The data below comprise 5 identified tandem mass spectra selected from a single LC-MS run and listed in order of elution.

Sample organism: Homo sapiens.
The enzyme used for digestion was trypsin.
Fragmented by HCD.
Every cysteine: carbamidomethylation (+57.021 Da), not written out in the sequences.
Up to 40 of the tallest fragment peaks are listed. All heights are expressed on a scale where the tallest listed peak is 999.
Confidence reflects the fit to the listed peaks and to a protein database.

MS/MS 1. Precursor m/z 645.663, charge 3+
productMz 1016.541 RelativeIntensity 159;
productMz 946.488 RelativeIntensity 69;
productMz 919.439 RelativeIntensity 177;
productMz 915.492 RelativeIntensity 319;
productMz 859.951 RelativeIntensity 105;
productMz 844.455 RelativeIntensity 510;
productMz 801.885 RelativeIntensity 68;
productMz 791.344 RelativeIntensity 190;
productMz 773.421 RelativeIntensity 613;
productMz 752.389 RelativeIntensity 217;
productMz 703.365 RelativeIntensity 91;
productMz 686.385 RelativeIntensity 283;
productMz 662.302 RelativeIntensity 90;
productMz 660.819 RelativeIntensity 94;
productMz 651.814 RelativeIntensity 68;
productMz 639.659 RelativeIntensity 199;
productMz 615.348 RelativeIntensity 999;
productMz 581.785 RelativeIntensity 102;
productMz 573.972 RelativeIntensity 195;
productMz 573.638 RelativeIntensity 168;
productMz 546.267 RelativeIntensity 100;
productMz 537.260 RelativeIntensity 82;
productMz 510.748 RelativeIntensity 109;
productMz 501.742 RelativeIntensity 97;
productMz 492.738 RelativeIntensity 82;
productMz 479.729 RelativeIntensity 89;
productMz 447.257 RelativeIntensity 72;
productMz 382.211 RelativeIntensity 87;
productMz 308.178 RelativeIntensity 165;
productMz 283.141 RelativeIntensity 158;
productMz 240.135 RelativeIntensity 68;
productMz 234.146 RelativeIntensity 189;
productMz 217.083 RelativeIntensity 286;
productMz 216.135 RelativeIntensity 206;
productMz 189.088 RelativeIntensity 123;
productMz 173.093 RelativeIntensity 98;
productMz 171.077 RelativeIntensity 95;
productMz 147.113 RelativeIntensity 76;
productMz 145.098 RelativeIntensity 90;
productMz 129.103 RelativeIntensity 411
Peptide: TDSKTEEKTAASAPANVSK, probability 99%
Chemical formula: C79H135N23O33
Source protein: RalBP1-associated Eps domain-containing protein 1 (REPS1, Q96D71)
Protein positions: 673-691
Neutral mass: 1933.967 Da
Explained peaks:
y6	615.348
y8	773.421
y9	844.455
y1-18	129.103
y10	915.492
b2	217.083
y7	686.385
y15^2+	752.389
y2-18	216.135
precursor-18^3+	639.659
y17^3+ M+1	573.972
b7	791.344
y2	234.146
b8	919.439
y17^3+	573.638
y6^2+	308.178
y11	1016.541
int. PAN	283.141
a2	189.088
b9^2+	510.748
y17^2+	859.951
b11^2+	581.785
b10^2+	546.267
int. TA	173.093
b9-18^2+	501.742
b13^2+	660.819
int. TA-28	145.098
b6	662.302
int. PANV	382.211
b10-18^2+	537.260
y1	147.113
y4	447.257
b16^2+	801.885
b13-18^2+	651.814
int. APA	240.135

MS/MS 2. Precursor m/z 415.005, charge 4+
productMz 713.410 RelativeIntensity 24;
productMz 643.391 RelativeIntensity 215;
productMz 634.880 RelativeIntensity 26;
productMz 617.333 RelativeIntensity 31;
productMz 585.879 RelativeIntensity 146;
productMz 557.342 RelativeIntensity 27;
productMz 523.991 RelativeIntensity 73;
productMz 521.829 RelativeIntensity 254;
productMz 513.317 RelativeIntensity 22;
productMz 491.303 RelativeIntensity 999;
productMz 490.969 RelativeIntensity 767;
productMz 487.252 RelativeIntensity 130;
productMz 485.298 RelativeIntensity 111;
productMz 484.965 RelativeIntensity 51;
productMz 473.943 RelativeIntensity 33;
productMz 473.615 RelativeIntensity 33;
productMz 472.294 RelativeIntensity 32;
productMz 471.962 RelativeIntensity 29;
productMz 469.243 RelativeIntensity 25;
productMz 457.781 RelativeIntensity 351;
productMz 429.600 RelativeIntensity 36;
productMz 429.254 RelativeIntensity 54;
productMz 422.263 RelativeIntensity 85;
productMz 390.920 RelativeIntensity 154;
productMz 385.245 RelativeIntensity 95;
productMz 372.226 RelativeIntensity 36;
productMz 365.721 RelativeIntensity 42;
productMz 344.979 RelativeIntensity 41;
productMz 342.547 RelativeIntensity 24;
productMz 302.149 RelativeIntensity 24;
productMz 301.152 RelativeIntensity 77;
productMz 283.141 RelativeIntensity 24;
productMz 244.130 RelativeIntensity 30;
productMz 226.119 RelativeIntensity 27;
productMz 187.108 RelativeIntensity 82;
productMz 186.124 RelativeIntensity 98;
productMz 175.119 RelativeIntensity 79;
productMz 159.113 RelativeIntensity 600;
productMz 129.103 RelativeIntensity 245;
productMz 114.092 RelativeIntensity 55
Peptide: SVGKDKKAIQASIRR, probability 99%
Chemical formula: C70H129N25O21
Source protein: RalBP1-associated Eps domain-containing protein 1 (REPS1, Q96D71)
Protein positions: 740-754
Neutral mass: 1655.991 Da
Explained peaks:
y13^3+ M+1	491.303
y13^3+	490.969
a2	159.113
y8^2+	457.781
y9^2+	521.829
y11^2+	643.391
y10^3+	390.920
y10^2+	585.879
b5	487.252
int. GK	186.124
y7^2+	422.263
b2	187.108
y1	175.119
int. GKD	301.152
y14^3+	523.991
y6^2+	365.721
b4	372.226
y12^3+ M+1	472.294
b3	244.130
y12^3+	471.962
b3-18	226.119
y11-17^2+	634.880
b5-18	469.243
y6-17	713.410

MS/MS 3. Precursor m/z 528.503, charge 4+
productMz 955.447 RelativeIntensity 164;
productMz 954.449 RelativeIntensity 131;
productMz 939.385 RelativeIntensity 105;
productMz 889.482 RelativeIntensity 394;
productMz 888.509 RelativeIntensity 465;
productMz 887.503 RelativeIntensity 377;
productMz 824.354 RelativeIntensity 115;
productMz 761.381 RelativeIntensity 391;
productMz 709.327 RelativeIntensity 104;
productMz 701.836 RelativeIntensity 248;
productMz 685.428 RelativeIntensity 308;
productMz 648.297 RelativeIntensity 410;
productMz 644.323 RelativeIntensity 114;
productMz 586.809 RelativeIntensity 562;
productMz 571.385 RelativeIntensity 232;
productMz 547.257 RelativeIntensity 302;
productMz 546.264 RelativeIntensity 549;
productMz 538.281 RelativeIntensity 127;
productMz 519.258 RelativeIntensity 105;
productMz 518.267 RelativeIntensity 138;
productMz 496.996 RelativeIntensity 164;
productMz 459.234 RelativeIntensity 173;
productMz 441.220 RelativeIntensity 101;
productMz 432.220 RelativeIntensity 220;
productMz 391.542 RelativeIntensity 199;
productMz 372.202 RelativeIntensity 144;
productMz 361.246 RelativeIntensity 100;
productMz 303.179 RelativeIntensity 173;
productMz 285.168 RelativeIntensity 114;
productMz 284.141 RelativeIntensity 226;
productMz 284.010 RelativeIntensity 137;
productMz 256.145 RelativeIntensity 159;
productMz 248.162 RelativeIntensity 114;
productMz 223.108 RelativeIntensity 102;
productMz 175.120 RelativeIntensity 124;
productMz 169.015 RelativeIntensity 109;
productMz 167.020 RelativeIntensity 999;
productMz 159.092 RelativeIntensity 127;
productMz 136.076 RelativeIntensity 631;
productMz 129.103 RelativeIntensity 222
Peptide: RQSSSYDDPWKITDEQR, probability 99%
Chemical formula: C89H135N27O33
Source protein: RalBP1-associated Eps domain-containing protein 1 (REPS1, Q96D71)
Protein positions: 270-286
Neutral mass: 2109.983 Da
Explained peaks:
Imm-Y	136.076
y9^2+	586.809
b5	546.264
y5	648.297
y7	889.482
y6	761.381
y11^2+	701.836
int. PW	284.141
y3	432.220
y9^3+	391.542
b4	459.234
y2	303.179
int. PW-28	256.145
b3	372.202
a5	518.267
Imm-W	159.092
y8^2+	538.281
y1	175.120
b7	824.354
b2	285.168
y10^2+	644.323
b8	939.385
b6	709.327
b4-18	441.220

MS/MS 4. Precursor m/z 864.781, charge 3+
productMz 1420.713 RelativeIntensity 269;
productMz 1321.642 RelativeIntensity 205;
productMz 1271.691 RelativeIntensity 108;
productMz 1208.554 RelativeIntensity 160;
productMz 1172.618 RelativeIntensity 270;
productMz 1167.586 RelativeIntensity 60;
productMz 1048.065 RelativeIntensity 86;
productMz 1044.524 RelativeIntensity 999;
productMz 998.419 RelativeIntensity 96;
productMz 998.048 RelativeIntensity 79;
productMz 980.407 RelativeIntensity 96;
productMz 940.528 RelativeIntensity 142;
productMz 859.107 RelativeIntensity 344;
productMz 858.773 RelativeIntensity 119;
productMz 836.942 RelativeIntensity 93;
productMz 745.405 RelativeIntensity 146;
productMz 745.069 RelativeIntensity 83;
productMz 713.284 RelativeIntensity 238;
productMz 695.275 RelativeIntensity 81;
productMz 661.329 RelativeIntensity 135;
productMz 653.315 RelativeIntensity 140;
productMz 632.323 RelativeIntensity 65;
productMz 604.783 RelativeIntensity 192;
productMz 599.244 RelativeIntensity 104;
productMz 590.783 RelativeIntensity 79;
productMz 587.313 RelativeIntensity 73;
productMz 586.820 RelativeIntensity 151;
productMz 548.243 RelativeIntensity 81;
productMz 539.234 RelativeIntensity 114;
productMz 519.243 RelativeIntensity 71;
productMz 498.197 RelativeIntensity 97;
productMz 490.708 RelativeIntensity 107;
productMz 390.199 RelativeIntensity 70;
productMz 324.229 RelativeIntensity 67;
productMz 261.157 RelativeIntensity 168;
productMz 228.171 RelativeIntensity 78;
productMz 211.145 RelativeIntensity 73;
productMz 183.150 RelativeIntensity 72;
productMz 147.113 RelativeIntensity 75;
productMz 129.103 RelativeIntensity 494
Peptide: TGSDHTNPTSPLLVKPSDLLEENK, probability 99%
Chemical formula: C111H182N30O41
Source protein: RalBP1-associated Eps domain-containing protein 1 (REPS1, Q96D71)
Protein positions: 473-496
Neutral mass: 2591.321 Da
Explained peaks:
y9	1044.524
y1-18	129.103
precursor-17^3+	859.107
y10	1172.618
b14	1420.713
b7	713.284
b13	1321.642
b12^2+	604.783
y2	261.157
b12	1208.554
y10^2+	586.820
y6	745.405
y17^2+	940.528
b13^2+	661.329
precursor-18^3+	858.773
b11-18^2+	539.234
y11	1271.691
b10-18^2+	490.708
b6	599.244
b5	498.197
b10	998.419
b10-18	980.407
y19^2+	1048.065
b7-18	695.275
b11^2+	548.243
int. VK	228.171
y1	147.113
int. PL	211.145
int. PL-28	183.150
y4	519.243
y3	390.199
int. PLL	324.229
y5	632.323

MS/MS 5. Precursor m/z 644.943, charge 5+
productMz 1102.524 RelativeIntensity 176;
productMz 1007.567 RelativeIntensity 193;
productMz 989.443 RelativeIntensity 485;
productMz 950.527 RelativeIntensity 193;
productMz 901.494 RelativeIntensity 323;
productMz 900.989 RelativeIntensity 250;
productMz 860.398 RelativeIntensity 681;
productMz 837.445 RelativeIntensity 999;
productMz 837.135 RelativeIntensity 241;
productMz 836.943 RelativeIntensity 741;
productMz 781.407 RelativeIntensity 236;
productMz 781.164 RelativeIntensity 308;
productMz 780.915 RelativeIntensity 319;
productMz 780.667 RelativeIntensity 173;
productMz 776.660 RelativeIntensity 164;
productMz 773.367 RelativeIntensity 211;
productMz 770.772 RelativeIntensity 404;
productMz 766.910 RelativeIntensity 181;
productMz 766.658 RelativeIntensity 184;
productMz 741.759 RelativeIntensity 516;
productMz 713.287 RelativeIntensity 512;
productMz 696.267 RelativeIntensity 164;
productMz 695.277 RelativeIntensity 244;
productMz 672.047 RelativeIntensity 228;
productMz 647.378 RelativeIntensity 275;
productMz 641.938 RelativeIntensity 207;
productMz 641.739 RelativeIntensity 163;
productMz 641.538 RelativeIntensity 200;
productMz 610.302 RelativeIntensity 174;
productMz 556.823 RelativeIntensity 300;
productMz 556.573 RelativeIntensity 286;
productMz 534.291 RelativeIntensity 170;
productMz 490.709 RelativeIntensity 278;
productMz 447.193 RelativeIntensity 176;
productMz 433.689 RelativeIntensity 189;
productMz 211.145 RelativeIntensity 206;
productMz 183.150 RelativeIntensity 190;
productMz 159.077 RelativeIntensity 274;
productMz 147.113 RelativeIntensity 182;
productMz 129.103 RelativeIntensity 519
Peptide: TGSDHTNPTSPLLVKPSDLLEENKINSSVK, probability 90%
Chemical formula: C138H230N38O50
Source protein: RalBP1-associated Eps domain-containing protein 1 (REPS1, Q96D71)
Protein positions: 473-502
Neutral mass: 3219.679 Da
Explained peaks:
y15^2+ M+1	837.445
y15^2+	836.943
y1-18	129.103
y20^3+	741.759
b7	713.287
y21^3+	770.772
y16^2+ M+1	901.494
b10-18^2+	490.709
y6	647.378
b2	159.077
y16^2+	900.989
b7-18	695.277
precursor-17^5+ M+2	641.938
precursor-17^5+	641.538
y17^2+	950.527
y1	147.113
b9-18^2+	447.193
y5	534.291
b7-17	696.267
precursor-17^5+ M+1	641.739